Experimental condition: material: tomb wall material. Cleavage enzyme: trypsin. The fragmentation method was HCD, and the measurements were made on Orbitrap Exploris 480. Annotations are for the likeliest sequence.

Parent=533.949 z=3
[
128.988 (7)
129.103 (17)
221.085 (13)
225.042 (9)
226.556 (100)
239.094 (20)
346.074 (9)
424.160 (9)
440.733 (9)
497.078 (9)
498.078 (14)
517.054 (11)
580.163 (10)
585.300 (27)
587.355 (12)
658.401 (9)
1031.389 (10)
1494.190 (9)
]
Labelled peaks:
585.300  y4+
129.103  b2++ +KK
Peptide: KKSN(deam)SIAVADLHC(cam)R
Certainty: 0.55
Other candidates: SHDTTSNTLAQLLAK (confidence 0.05); KKSNSIAVADLHC(cam)R selected as M+1 (confidence 0.05)
Precursor neutral mass: 1598.825 Da